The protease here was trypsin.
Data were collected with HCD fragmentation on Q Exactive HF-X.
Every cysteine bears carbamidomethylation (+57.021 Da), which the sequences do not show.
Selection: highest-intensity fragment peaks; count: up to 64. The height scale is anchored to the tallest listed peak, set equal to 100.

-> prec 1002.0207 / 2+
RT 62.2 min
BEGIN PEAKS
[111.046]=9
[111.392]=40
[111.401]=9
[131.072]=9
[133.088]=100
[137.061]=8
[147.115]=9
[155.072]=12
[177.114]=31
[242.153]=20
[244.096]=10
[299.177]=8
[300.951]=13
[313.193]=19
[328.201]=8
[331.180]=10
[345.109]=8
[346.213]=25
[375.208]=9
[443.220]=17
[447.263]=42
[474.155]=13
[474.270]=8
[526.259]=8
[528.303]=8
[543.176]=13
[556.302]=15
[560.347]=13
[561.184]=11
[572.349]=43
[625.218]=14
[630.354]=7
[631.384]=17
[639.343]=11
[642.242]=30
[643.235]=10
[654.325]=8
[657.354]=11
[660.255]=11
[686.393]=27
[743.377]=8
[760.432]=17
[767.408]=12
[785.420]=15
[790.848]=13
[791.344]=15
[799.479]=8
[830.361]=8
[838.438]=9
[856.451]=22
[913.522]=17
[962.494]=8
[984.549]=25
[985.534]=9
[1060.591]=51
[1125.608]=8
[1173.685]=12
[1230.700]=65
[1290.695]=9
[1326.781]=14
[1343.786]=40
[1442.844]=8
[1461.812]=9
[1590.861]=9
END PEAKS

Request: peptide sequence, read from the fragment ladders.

The precursor's neutral mass is 2002.027 Da, given m/z 1002.0207 and charge 2+.

Stepping through the y ions from the C-terminus, beginning from water plus a proton (19.018):
y1 147.115: +128.097 = K
y(n) 572.349: +425.234 = a gap of unknown composition
y(n) 686.393: +114.044 = N
y(n) 799.479: +113.086 = L/I
y(n) 913.522: +114.043 = N
y(n) 1060.591: +147.069 = F
y(n) 1173.685: +113.094 = L/I
y(n) 1230.700: +57.015 = G
y(n) 1343.786: +113.086 = L/I
y(n) 1442.844: +99.058 = V
From the final y ion to the whole peptide (MH+): 560.19 = a gap of unknown composition

b ions read from the N-terminal end; the starting point is a proton (1.007):
b(n) 345.109: +344.102 = a gap of unknown composition
b(n) 474.155: +129.046 = E
b(n) 561.184: +87.029 = S
b(n) 660.255: +99.071 = V
b(n) 830.361: +170.106 = maybe A + V, or G + L/I; order not shown

So far the sequence reads (344.102 Da)ESVLGLFNLN(425.234 Da)K, with masses in place of the unread parts. I and L are not distinguished.

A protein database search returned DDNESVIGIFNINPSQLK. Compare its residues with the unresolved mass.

344.102: DDN, 344.097 by calculation
425.234: PSQL, 425.227 by calculation
The peptide's calculated mass is 2002.001 Da.

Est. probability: 99%
Fragment matches: 1230.70 = y11, 1060.59 = y9, 572.35 = y5, 1343.79 = y12, 642.24 = b6-H2O, 686.39 = y6, 913.52 = y8, 543.18 = b5-H2O, 474.16 = b4, 1173.69 = y10, 660.26 = b6, 561.18 = b5, 643.24 = b6-NH3, 147.12 = y1, 375.21 = internal-IFN, 830.36 = b8, 345.11 = b3, 799.48 = y7, 1442.84 = y13